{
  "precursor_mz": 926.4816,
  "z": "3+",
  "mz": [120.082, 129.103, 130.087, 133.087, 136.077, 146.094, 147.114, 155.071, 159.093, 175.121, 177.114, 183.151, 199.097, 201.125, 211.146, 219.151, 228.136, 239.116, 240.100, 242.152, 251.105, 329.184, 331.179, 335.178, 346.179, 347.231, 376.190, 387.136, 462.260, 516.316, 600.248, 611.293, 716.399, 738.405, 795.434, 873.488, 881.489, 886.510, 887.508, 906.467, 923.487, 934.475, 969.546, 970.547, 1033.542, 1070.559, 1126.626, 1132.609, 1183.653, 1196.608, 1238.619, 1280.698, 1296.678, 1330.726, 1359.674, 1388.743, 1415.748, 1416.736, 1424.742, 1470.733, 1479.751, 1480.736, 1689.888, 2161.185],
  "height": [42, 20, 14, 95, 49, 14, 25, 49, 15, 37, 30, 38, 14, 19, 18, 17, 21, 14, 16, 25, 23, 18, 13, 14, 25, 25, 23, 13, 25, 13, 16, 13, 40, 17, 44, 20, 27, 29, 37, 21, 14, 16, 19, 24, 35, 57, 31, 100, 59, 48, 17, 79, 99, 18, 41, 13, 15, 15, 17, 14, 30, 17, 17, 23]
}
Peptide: QQM[+15.9949]NVGTRPINLEPIFQGYIDSLK
Confidence in the match: high
PTMs: oxidation on M3
Formula: C123H197N33O38S
Calculated monoisotopic mass: 2776.4218 Da
Intensity explained: 34%
Cleavages seen: 10 of 23
Source protein: Keratin, type II cytoskeletal 2 epidermal (KRT2, P35908)
Protein's organism: Homo sapiens
Specificity: one end was not made by the enzyme
Ions assigned: 147.114: y1 | 347.231: y3 | 462.260: y4 | 738.405: y6 | 795.434: y7 | 923.487: y8 | 1070.559: y9 | 1183.653: y10 | 1280.698: y11 | 2161.185: y19 | 129.103: y1-18 | 130.087: y1-17 | 906.467: y8-17 | 239.116: b2-18 | 240.100: b2-17 | 387.136: b3-17 | 600.248: b5-17 | 1479.751: b13-18 | 1480.736: b13-17 | 1689.888: b15-18 | 120.082: imm F | 136.077: imm Y

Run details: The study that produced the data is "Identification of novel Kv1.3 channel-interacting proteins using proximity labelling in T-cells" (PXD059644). This one is from Homo sapiens. Experimental condition: strain: Jurkat clone E6-1; material: cells; medium: RPMI-1640 with 10% FBS. The proteins were cleaved with trypsin. The experiment used Q Exactive as its mass spectrometer. Where isotope peaks gave a fragment's charge, it was converted to its singly charged m/z.